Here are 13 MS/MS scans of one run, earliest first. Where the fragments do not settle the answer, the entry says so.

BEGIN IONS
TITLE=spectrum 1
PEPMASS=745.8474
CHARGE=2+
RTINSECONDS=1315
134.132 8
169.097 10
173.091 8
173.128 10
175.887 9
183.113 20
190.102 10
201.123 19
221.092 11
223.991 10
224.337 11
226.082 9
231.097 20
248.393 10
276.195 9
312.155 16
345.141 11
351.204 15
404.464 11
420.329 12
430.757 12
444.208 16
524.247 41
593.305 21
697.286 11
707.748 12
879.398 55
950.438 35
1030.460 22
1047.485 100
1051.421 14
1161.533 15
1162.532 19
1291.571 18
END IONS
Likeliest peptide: VTENPAGNDNQGFK
Confidence: 0.99
Close rivals: none in contention
Assignments: 169.10 int PA | 173.13 a2 | 183.11 b2-H2O | 201.12 b2 | 231.10 int TE | 312.16 b3-H2O | 345.14 int TEN | 351.20 y3 | 444.21 b4 | 524.25 y10++ | 593.31 y5 | 879.40 y8 | 950.44 y9 | 1030.46 y10-NH3 | 1047.49 y10 | 1161.53 y11 | 1162.53 y11 iso1

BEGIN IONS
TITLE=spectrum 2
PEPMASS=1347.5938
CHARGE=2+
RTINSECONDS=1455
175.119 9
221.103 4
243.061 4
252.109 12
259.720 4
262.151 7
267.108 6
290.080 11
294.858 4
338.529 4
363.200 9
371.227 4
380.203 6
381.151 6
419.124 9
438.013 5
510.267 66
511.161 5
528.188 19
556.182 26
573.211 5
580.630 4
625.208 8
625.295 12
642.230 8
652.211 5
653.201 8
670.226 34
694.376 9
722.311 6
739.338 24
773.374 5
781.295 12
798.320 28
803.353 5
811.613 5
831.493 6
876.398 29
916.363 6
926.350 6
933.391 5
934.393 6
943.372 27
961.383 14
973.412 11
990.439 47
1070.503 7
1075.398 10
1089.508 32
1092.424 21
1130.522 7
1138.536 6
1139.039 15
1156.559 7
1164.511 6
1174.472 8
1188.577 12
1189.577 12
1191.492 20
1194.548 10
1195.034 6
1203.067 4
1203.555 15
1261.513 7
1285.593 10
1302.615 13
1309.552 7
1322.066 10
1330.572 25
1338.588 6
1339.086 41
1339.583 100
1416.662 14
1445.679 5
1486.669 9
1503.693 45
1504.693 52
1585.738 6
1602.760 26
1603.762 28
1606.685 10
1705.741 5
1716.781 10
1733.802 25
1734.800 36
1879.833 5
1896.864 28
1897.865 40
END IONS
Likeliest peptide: C[Carbamidomethyl]EEHNKYMVSNNVVNHNDFTSR
Confidence: 0.99
Close rivals: none in contention
Assignments: 175.12 y1 | 252.11 int HN | 262.15 y2 | 267.11 int EH | 290.08 b2 | 363.20 y3 | 380.20 int HNK | 381.15 int EHN | 419.12 b3 | 510.27 y4 | 528.19 a4 | 556.18 b4 | 625.30 y5 | 642.23 a5 | 652.21 b5-H2O | 653.20 b5-NH3 | 670.23 b5 | 722.31 y6-NH3 | 739.34 y6 | 781.30 b6-NH3 | 798.32 b6 | 876.40 y7 | 933.39 a7 | 934.39 a7 iso1 | 943.37 b7-H2O | 961.38 b7 | 973.41 y8-NH3 | 990.44 y8 | 1075.40 b8-NH3 | 1089.51 y9 | 1092.42 b8 | 1138.54 y19++ | 1139.04 y19++ iso1 | 1174.47 b9-NH3 | 1188.58 y10 | 1189.58 y10 iso1 | 1191.49 b9 | 1194.55 y20-NH3++ | 1203.07 y20++ | 1285.59 y11-NH3 | 1302.62 y11 | 1338.59 p-H2O++ | 1339.09 p-NH3++ | 1339.58 p-NH3++ iso1 | 1416.66 y12 | 1486.67 y13-NH3 | 1503.69 y13 | 1504.69 y13 iso1 | 1585.74 y14-NH3 | 1602.76 y14 | 1603.76 y14 iso1 | 1716.78 y15-NH3 | 1733.80 y15 | 1734.80 y15 iso1 | 1879.83 y16-NH3 | 1896.86 y16 | 1897.87 y16 iso1

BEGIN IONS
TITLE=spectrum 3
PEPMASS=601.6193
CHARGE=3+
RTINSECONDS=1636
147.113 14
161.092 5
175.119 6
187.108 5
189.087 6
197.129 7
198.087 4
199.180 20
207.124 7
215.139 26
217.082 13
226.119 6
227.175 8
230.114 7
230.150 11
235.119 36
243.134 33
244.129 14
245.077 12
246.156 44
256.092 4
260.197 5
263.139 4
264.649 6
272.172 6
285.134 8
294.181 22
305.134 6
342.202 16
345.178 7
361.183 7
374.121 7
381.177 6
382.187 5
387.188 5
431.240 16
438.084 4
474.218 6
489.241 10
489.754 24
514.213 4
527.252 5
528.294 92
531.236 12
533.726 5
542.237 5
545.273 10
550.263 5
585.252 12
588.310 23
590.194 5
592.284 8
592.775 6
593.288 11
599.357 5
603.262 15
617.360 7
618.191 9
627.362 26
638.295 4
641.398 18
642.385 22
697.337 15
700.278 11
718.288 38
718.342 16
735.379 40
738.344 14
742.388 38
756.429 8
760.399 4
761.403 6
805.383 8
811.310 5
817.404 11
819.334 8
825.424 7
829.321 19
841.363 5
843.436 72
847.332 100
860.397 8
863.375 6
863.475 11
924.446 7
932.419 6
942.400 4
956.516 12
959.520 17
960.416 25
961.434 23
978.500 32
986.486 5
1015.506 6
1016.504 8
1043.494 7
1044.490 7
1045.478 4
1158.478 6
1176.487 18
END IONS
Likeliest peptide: KTDEEDEITDVPHFK
Confidence: 0.99
Close rivals: none in contention
Assignments: 147.11 y1 | 189.09 int TD-CO | 197.13 int VP | 207.12 int PH-CO | 215.14 int IT | 217.08 int TD | 230.15 b2 | 235.12 int PH | 243.13 int EI | 245.08 int DE | 264.65 y4++ | 285.13 int HF | 294.18 y2 | 345.18 b3 | 374.12 int DEE | 382.19 int PHF | 431.24 y3 | 474.22 b4 | 528.29 y4 | 531.24 b9++ | 585.25 b5-H2O | 592.28 y10-NH3++ | 603.26 b5 | 627.36 y5 | 700.28 b6-H2O | 718.29 b6 | 742.39 y6 | 819.33 a7 | 825.42 y7-H2O | 829.32 b7-H2O | 843.44 y7 | 847.33 b7 | 932.42 a8 | 942.40 b8-H2O | 956.52 y8 | 960.42 b8 | 1158.48 b10-H2O | 1176.49 b10

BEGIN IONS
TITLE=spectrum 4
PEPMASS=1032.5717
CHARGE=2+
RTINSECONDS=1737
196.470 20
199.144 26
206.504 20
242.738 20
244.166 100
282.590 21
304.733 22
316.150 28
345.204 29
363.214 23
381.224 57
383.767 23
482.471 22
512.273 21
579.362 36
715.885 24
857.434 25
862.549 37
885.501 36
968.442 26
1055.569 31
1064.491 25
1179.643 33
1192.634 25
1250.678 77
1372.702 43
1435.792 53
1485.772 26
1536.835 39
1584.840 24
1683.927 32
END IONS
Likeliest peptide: VVSELTGKADSDGIIVVHPK
Confidence: 0.99
Close rivals: none in contention
Assignments: 199.14 b2 | 244.17 y2 | 316.15 int VSE | 363.21 y3-H2O | 381.22 y3 | 579.36 y5 | 862.55 y8 | 885.50 b9 | 1179.64 y11 | 1250.68 y12 | 1372.70 b14 | 1435.79 y14 | 1485.77 b15 | 1536.84 y15 | 1584.84 b16 | 1683.93 b17

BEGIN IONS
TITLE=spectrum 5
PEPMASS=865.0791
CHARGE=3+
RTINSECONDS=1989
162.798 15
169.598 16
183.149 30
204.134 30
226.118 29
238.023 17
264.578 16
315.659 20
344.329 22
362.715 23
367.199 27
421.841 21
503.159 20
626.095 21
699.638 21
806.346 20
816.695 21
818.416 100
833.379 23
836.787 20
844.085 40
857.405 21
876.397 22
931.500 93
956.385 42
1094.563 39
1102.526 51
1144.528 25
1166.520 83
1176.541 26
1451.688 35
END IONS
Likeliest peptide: RGFVSAAELYQNDLKEM[Oxidation]EEYGK
Confidence: 0.90
Close rivals: none in contention
Assignments: 204.13 y2 | 367.20 y3 | 818.42 b8 | 931.50 b9 | 1094.56 b10 | 1451.69 b13

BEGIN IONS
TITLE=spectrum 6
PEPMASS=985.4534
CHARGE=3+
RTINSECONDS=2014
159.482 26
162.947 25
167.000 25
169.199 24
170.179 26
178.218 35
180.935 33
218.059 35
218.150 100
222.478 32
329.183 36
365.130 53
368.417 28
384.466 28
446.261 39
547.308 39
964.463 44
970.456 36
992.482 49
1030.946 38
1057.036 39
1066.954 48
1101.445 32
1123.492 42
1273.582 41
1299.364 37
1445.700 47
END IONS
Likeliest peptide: GC[Carbamidomethyl]FM[Oxidation]ANFKPNRGDYAADEALYTVEAK
Confidence: 0.60
Close rivals: another sequence or form (confidence 0.40)
Assignments: 218.06 b2 | 218.15 y2 | 329.18 y3-H2O | 365.13 b3 | 446.26 y4 | 547.31 y5

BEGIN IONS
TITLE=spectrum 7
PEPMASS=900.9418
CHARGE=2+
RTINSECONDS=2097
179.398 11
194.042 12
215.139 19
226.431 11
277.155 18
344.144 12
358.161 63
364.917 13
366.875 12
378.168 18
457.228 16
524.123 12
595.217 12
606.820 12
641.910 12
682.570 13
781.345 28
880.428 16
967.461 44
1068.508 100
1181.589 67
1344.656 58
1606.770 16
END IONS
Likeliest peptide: LEDVYLTSNSTFANAR
Confidence: 0.90
Close rivals: none in contention
Assignments: 215.14 a2 | 277.16 int YL | 344.14 int EDV | 358.16 b3 | 378.17 int DVY | 457.23 b4 | 880.43 y8 | 967.46 y9 | 1068.51 y10 | 1181.59 y11 | 1344.66 y12

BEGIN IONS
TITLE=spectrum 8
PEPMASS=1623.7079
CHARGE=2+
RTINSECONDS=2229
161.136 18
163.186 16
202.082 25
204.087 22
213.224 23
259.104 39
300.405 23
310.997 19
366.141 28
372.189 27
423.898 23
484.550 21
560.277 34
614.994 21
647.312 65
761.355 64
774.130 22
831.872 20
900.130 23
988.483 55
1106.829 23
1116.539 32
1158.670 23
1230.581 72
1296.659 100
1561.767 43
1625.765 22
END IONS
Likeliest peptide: NSGLYM[Oxidation]DVWNSSMSNGSGINQGGLNSGNNQK
Confidence: 0.50
Close rivals: NSGLYMDVWNSSM[Oxidation]SNGSGINQGGLNSGNNQK (confidence 0.35)
Assignments for the leading candidate: 202.08 b2 | 259.10 b3 | 372.19 b4 | 560.28 y5 | 647.31 y6 | 761.36 y7 | 988.48 y10 | 1116.54 y11 | 1230.58 y12

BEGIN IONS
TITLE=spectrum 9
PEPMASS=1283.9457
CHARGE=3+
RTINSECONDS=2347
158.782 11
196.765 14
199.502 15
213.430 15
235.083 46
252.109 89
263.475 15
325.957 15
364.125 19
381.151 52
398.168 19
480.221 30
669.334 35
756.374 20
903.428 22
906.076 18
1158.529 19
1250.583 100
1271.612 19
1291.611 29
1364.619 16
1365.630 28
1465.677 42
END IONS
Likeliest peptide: NHEVEANTYVLKPGDQFGGSQITNPSYFSPAYYR
Confidence: 0.90
Close rivals: none in contention
Assignments: 235.08 b2-NH3 | 252.11 b2 | 364.13 b3-NH3 | 381.15 b3 | 398.17 int SYF | 480.22 b4 | 669.33 y5 | 756.37 y6 | 903.43 y7 | 1250.58 y10 | 1291.61 b24-H2O++ | 1364.62 y11 | 1465.68 y12

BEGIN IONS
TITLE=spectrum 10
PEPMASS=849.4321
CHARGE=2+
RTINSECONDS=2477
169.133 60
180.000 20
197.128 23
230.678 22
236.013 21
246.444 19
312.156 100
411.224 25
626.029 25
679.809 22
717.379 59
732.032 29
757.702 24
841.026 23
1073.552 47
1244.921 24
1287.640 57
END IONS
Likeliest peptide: DVPVDVENLGEIAAEK
Confidence: 0.90
Close rivals: none in contention
Assignments: 169.13 int VP-CO | 197.13 int VP | 312.16 b3 | 411.22 b4 | 717.38 y7 | 1073.55 y10 | 1287.64 y12

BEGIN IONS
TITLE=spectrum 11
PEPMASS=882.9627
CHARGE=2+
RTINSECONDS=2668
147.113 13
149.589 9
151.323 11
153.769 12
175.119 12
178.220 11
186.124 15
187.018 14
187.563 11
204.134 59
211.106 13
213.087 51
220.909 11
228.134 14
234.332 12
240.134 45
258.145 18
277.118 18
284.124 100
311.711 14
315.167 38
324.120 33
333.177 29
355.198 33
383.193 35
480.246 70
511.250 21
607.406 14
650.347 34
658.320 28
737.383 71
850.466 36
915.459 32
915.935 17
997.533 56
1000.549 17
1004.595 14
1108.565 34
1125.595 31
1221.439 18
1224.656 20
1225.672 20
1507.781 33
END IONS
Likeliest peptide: KEPDAVQFLSGIFEGK
Confidence: 0.99
Close rivals: none in contention
Assignments: 147.11 y1 | 186.12 y2-H2O | 204.13 y2 | 213.09 int PD | 228.13 int VQ | 240.13 b2-H2O | 258.15 b2 | 277.12 int FE | 284.12 int PDA | 315.17 y3-H2O | 333.18 y3 | 355.20 b3 | 383.19 int PDAV | 480.25 y4 | 511.25 int PDAVQ | 650.35 y6 | 658.32 int PDAVQF | 737.38 y7 | 850.47 y8 | 915.46 b8 | 997.53 y9 | 1108.57 y10-NH3 | 1125.60 y10 | 1224.66 y11 | 1507.78 y14

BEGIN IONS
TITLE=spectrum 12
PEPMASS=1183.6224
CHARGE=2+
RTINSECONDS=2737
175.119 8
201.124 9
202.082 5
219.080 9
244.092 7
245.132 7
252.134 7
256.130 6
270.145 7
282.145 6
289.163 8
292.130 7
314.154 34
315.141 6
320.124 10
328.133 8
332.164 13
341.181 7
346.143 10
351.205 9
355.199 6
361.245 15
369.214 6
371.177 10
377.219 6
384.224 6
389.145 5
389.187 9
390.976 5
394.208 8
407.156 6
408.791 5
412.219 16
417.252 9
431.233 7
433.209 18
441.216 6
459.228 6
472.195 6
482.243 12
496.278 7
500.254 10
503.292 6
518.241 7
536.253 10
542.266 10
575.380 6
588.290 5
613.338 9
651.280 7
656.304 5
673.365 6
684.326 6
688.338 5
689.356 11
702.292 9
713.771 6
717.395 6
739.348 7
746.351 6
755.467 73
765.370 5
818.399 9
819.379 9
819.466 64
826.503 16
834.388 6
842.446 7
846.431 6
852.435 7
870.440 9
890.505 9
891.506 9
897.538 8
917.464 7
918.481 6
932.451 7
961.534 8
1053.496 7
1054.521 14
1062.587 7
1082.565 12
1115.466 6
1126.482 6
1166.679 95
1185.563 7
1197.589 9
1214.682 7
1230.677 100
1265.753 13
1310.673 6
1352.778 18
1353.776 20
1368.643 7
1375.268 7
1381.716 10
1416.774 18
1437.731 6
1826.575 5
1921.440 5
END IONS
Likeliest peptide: ISMLGFDSVSVPATAAPM[Oxidation]TITLK
Confidence: 0.90
Close rivals: none in contention
Assignments: 201.12 b2 | 252.13 int PAT-H2O | 270.15 int PAT | 314.15 b3-H2O | 320.12 int GFD | 328.13 int PM[Oxidation]T-H2O | 332.16 b3 | 341.18 int PATA | 346.14 int PM[Oxidation]T | 355.20 int SVPA | 361.25 y3 | 369.21 int VPAT | 389.19 int SMLG | 407.16 int GFDS | 412.22 int PATAA | 433.21 int LGFD | 459.23 int PM[Oxidation]TI | 575.38 y5 | 746.35 b7-H2O | 755.47 y7-CH4SO | 819.47 y7 | 826.50 y8-CH4SO | 890.51 y8 | 891.51 y8 iso1 | 897.54 y9-CH4SO | 932.45 b9-H2O | 961.53 y9 | 1062.59 y10 | 1166.68 y12-CH4SO | 1230.68 y12 | 1265.75 y13-CH4SO | 1352.78 y14-CH4SO | 1353.78 y14-CH4SO iso1 | 1416.77 y14

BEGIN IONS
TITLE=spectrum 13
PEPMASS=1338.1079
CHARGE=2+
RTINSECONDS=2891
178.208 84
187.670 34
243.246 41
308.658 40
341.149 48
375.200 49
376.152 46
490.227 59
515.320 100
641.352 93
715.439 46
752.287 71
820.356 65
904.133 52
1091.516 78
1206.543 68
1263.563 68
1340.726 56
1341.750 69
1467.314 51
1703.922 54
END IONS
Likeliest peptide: VPYDFNDWYLVGDATVSGWDNNK
Confidence: 0.90
Close rivals: none in contention
Assignments: 375.20 y3 | 376.15 int PYD | 490.23 y4 | 752.29 int PYDFND | 820.36 y7 | 1091.52 y10 | 1206.54 y11 | 1263.56 y12

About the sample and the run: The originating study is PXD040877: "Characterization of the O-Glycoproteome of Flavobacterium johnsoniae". The sample was obtained from Flavobacterium johnsoniae UW101. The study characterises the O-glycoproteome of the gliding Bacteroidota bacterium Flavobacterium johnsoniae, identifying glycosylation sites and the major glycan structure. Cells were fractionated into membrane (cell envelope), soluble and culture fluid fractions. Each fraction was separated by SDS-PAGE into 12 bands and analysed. Sample details: strain: UW101; extract: SDS-PAGE gel bands, trypsin digest. The protein sample was treated with trypsin for digestion. Measurements were performed with Orbitrap Fusion Lumos as the instrument.